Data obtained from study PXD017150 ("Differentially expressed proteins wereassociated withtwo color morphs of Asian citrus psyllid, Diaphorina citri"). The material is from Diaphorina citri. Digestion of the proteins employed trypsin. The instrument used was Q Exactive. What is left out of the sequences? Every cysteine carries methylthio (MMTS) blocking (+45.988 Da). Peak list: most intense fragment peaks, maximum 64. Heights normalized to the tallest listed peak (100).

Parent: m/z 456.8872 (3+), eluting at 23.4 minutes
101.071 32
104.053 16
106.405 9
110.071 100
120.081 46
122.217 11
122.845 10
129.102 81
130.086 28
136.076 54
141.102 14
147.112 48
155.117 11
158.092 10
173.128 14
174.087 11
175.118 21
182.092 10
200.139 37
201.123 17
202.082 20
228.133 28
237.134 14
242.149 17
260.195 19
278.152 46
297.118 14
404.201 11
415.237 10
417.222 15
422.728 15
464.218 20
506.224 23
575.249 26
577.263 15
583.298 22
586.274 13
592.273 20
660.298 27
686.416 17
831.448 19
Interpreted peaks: Imm-Q at 101.071 | Imm-M at 104.053 | Imm-F at 120.081 | y1-H2O at 129.102 | y1-NH3 at 130.086 | y1 at 147.112 | y2 at 278.152 | y4 at 464.218 | b4 at 506.224 | y5-NH3 at 575.249 | b5 at 577.263 | y5 at 592.273 | b6-H2O at 660.298
Proposed peptide: KFDDATVQADMK, 0.99
Modifications: none
Elemental formula: C58H93N15O21S
Theoretical neutral mass: 1367.6391 Da
Precursor mass error: +0.5 ppm
Bonds covered: 6 of 11
Protein match: Heat shock 70 kDa protein cognate 4-like isoform X1 (LOC103508277, A0A3Q0IQZ7)
Location: 77-88
Species: Diaphorina citri
Observed mass: 1367.640 Da